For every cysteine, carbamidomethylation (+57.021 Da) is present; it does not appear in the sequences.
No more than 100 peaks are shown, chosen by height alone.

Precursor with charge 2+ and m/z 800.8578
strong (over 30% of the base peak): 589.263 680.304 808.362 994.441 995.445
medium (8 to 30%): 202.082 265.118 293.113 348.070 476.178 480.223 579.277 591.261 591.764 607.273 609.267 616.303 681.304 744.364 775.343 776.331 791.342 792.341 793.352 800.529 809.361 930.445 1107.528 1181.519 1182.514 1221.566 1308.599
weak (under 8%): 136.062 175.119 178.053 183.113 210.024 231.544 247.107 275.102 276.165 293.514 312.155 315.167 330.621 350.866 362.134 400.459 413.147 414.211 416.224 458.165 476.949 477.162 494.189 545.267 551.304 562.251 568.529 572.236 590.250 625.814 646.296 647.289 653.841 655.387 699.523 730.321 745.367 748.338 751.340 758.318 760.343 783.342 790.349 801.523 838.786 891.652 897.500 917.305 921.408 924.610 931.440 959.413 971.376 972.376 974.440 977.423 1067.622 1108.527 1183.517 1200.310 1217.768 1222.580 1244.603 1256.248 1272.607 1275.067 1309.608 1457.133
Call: EYSNLWQAEGM(ox)TR - 99%
Calculated mass: 1599.6988 Da; Explained intensity: 73%; Bonds covered: 10 of 12; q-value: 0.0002; From protein: Phospho-2-dehydro-3-deoxyheptonate aldolase (aroF, A0A916NUH4); Neutral mass: 1599.701 Da
Matched peaks: y1 175.119, int. SN 202.082, a2 265.118, b2-H2O 275.102, y2 276.165, b2 293.113, int. SNL 315.167, b3-H2O 362.134, int. NLW 414.211, y4-CH4SO 416.224, b4-H2O 476.178, b4-NH3 477.162, y4 480.223, b4 494.189, y5-CH4SO 545.267, a5 579.277, b5-H2O 589.263, b5-NH3 590.250, y5-H2O 591.261, b5 607.273, y5 609.267, y6-CH4SO 616.303, y11-NH3++ 646.296, y6 680.304, y6 13C 681.304, y7-CH4SO 744.364, y7-CH4SO 13C 745.367, b6-H2O 775.343, b6-NH3 776.331, y7-H2O 790.349, y7-NH3 791.342, precursor-NH3++ 792.341, y7 808.362, y7 13C 809.361, b7 921.408, y8-CH4SO 930.445, y8-CH4SO 13C 931.440, b8-H2O 974.440, y8-NH3 977.423, y8 994.441, y8 13C 995.445, y9 1107.528, y9 13C 1108.527, y10 1221.566, y10 13C 1222.580, y11-CH4SO 1244.603, y11 1308.599, y11 13C 1309.608

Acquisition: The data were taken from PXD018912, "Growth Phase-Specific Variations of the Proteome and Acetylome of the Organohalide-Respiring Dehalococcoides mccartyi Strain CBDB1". In terms of species, the sample is from Dehalococcoides mccartyi CBDB1. The study examines how the proteome and the lysine acetylome of the organohalide-respiring bacterium Dehalococcoides mccartyi strain CBDB1 change across growth phases when it grows on 1,2,3-trichlorobenzene. Triplicate cultures were harvested in exponential and stationary phase. A second experiment also covered the inoculum and a control culture without electron acceptor, alongside transcript quantification of reductive dehalogenase genes. Urea lysis with freeze/thaw and sonication, DTT/IAA, trypsin digestion, C18 desalting; acetyl-lysine peptides enriched with PTMScan antibody beads; nanoLC C18 100 min gradient, Orbitrap Fusion or Q Exactive HF, HCD data-dependent acquisition. Experimental condition: strain: CBDB1; material: cells; medium: carbonate-buffered synthetic medium with acetate, hydrogen and 1,2,3-trichlorobenzene. Digestion protease: trypsin.